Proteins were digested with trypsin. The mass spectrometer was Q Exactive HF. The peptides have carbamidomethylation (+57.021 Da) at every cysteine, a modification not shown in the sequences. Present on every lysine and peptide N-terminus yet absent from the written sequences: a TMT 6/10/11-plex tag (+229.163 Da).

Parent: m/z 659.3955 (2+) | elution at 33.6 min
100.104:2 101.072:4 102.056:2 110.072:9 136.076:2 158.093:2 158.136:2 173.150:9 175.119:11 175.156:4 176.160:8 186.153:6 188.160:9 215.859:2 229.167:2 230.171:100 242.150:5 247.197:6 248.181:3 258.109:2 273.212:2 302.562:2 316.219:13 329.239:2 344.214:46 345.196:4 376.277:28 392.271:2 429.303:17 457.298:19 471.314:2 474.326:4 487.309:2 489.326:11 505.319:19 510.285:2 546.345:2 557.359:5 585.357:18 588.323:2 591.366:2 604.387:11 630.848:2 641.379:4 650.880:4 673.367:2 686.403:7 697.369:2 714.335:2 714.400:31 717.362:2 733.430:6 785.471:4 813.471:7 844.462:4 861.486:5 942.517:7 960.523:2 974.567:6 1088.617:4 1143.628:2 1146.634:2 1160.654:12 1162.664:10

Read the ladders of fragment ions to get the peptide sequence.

Precursor (2+) at m/z 659.3955: neutral mass 1316.776 Da.

Reading from the C-terminal end, the y series starts at water plus a proton (19.018):
y1 376.277: +357.259 = K(+229.16)
y2 505.319: +129.042 = E
y3 604.387: +99.068 = V
y4 733.430: +129.043 = E
y5 861.486: +128.056 = Q
y6 974.567: +113.081 = L/I
Remaining mass between the last y ion and MH+: 343.22 = N with the terminal +229.16

b ions in order from the N-terminus, measured from a proton (1.007):
b1 344.214: +343.207 = N with the terminal +229.16
b2 457.298: +113.084 = L/I
b3 585.357: +128.059 = Q
b4 714.400: +129.043 = E
b5 813.471: +99.071 = V
b6 942.517: +129.046 = E
Last b -> MH+ - H2O (whole peptide): 357.26 = K(+229.16)

The peptide assignment is NLQEVEK, for which the calculated mass is 1316.771 Da. Caveat: nothing in these steps tells L from I.

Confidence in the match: 99%
Ions assigned: 101.072 is imm Q; 102.056 is imm E; 230.171 is cleaved tag; 242.150 is internal LQ; 258.109 is internal QE; 316.219 is a1; 344.214 is b1; 376.277 is y1; 429.303 is a2; 457.298 is b2; 487.309 is y2-H2O; 505.319 is y2; 557.359 is a3; 585.357 is b3; 604.387 is y3; 650.880 is parent-NH3^2+; 686.403 is a4; 697.369 is b4-NH3; 714.400 is b4; 733.430 is y4; 785.471 is a5; 813.471 is b5; 844.462 is y5-NH3; 861.486 is y5; 942.517 is b6; 974.567 is y6